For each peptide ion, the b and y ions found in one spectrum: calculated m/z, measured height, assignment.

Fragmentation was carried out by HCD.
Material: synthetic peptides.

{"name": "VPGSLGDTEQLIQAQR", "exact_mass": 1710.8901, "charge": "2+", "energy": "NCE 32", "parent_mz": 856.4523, "productMz": [175.12,197.13,254.15,303.18,341.18,374.21,454.27,502.27,615.36,626.31,728.44,758.39,806.92,984.46,985.54,1086.59,1097.55,1201.62,1210.63,1258.64,1371.72,1458.75,1515.78,1612.83], "abundance": [12,11,7,8,13,22,5,40,31,7,23,1,95,1,24,47,4,25,1,100,26,12,45,6], "ann": ["y1","b2","b3","y2","b4","y3","b5","y4","y5","b7","y6","y14++","y15++","b10","y8","y9","b11","y10","b12","y11","y12","y13","y14","y15"]}

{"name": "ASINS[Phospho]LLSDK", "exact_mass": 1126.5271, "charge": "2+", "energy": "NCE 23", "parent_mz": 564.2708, "productMz": [147.11,159.08,262.14,272.16,349.17,386.20,428.69,462.26,485.24,528.75,575.34,742.34,779.37,856.38,969.47], "abundance": [20,29,14,6,81,9,7,33,100,48,12,30,9,100,31], "ann": ["y1","b2","y2","b3","y3","b4","y7++","y4","y8++","y9++","y5","y6","b7","y7","y8"]}

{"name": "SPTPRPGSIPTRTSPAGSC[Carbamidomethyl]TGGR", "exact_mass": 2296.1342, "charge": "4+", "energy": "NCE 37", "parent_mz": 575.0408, "productMz": [175.12,185.09,275.62,286.14,289.16,390.21,431.70,468.89,550.24,637.27,638.99,654.31,671.34,693.37,694.29,702.84,705.02,718.39,737.37,759.38,765.33,780.40,802.43,830.94,862.38,874.46,879.93,893.48,1050.46], "abundance": [6,19,4,4,13,19,4,3,11,7,4,3,100,4,15,64,63,6,11,2,6,10,3,5,9,4,31,2,4], "ann": ["y1","b2","y5++","b3","y3","y4","y9++","y14+++","y5","y6","y19+++","y13++","y20+++","b7","y7","y14++","y21+++","b14++","y22+++","y15++","y8","b8","b16++","b17++","y9","b18++","y18++","b9","y11"]}

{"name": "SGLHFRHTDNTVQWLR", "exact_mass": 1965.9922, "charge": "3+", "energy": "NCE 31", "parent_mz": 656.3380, "productMz": [175.12,395.20,418.22,468.74,474.28,526.26,583.28,602.34,633.80,635.32,698.37,701.41,713.37,747.37,786.91,802.46,855.43,911.98,916.50,1031.53], "abundance": [36,18,9,9,18,64,27,45,36,18,9,27,27,18,100,18,73,9,45,18], "ann": ["y1","b4","b7++","b8++","y3","b9++","b10++","y4","b11++","y10++","b6","y5","y11++","b13++","y12++","y6","y13++","y14++","y7","y8"]}

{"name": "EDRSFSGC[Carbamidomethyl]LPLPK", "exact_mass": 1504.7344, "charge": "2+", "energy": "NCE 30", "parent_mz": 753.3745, "productMz": [147.11,244.17,454.30,470.18,526.73,575.25,631.34,688.85,784.44,939.36,1018.54,1052.45,1262.58], "abundance": [11,100,18,3,7,9,9,6,5,13,4,37,73], "ann": ["y1","y2","y4","b8++","b9++","b10++","y11++","y12++","y7","b8","y9","b9","b11"]}

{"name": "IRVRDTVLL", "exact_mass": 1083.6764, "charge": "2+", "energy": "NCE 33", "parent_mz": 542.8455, "productMz": [132.10,245.19,263.18,270.19,320.70,371.22,420.76,445.30,477.30,486.30,640.39,716.43,815.50,840.51,953.59,971.60], "abundance": [11,20,3,3,77,11,14,1,25,100,4,2,13,3,2,1], "ann": ["y1","y2","b4++","b2","b5++","b6++","b7++","y4","b8++","y8++","b5","y6","y7","b7","b8","y8"]}

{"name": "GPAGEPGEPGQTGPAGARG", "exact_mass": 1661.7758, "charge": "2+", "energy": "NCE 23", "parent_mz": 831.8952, "productMz": [155.08,226.12,360.20,412.18,484.75,509.24,566.26,585.31,626.31,686.36,695.30,719.34,803.38,968.49,977.43,1078.48,1251.61], "abundance": [4,6,5,71,4,6,9,8,88,6,61,9,5,76,8,6,100], "ann": ["b2","b3","y4","b5","y11++","b6","b7","y7","y14++","y8","b8","y16++","y18++","y11","b11","b12","y14"]}

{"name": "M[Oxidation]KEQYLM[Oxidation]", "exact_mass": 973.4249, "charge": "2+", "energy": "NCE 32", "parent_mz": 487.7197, "productMz": [166.05,276.14,279.14,405.18,414.20,442.20,533.24,696.30,809.39,827.40], "abundance": [100,9,21,5,2,3,9,14,5,2], "ann": ["y1","b2","y2","b3","y6++","y3","b4","b5","b6","y6"]}

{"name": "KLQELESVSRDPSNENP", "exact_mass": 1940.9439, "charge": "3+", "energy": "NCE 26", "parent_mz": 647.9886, "productMz": [116.07,230.11,499.29,585.83,612.37,643.34,735.38,741.41,792.40,828.45,856.93,913.95,927.51,1285.67], "abundance": [82,11,4,7,4,18,18,7,36,9,89,100,2,4], "ann": ["y1","y2","b4","b10++","b5","b11++","b13++","b6","b14++","b7","b15++","b16++","b8","b11"]}

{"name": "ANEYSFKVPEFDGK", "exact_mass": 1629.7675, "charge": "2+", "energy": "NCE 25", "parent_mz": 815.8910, "productMz": [147.11,186.09,204.13,315.13,319.16,466.23,478.19,565.23,658.83,692.33,723.35,780.37,791.39,840.39,919.49,939.46,1066.56,1153.59,1165.55,1316.65,1427.65], "abundance": [9,12,36,27,12,16,8,8,26,100,12,7,32,3,18,62,21,35,4,16,18], "ann": ["y1","b2","y2","b3","y3","y4","b4","b5","y11++","y6","y12++","y13++","y7","b7","y8","b8","y9","y10","b10","y11","b12"]}

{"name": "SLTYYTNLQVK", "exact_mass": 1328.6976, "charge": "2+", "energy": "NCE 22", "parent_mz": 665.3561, "productMz": [147.11,201.12,246.18,302.17,374.24,433.24,465.23,487.32,514.77,565.30,601.37,621.84,628.30,702.41,729.35,865.48,956.47,1028.54,1084.53,1129.59,1183.60], "abundance": [12,50,10,43,10,3,7,7,6,57,15,2,8,55,2,100,4,55,2,55,3], "ann": ["y1","b2","y2","b3","y3","y7++","b4","y4","y8++","y9++","y5","y10++","b5","y6","b6","y7","b8","y8","b9","y9","b10"]}

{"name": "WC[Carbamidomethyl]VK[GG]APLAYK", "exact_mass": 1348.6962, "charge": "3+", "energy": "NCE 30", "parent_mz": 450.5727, "productMz": [147.11,296.18,310.18,331.70,344.67,347.12,380.18,381.21,446.19,452.77,494.30,582.32,591.35,662.39,688.32,759.36,904.53], "abundance": [20,52,30,1,6,32,3,41,16,4,31,4,100,29,4,5,4], "ann": ["y1","y5++","y2","y6++","b4++","b2","b5++","y3","b3","y7++","y4","y9++","y5","y6","b4","b5","y7"]}

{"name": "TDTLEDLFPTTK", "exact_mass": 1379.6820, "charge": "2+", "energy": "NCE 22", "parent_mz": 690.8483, "productMz": [147.11,217.08,248.16,318.13,349.21,431.21,446.26,560.26,582.81,593.33,640.32,675.28,706.41,788.37,821.44,935.44,950.48,1063.57,1164.61,1279.64], "abundance": [4,32,5,35,5,15,100,17,21,47,1,11,15,17,44,22,66,20,20,1], "ann": ["y1","b2","y2","b3","y3","b4","y4","b5","y10++","y5","y11++","b6","y6","b7","y7","b8","y8","y9","y10","y11"]}

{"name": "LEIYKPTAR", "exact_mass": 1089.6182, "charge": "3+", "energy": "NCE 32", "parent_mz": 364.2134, "productMz": [175.12,222.63,243.13,246.16,286.68,347.20,368.21,424.75,444.26,489.27,572.35,735.41], "abundance": [12,4,15,2,6,5,3,1,100,2,25,28], "ann": ["y1","y4++","b2","y2","y5++","y3","y6++","y7++","y4","y8++","y5","y6"]}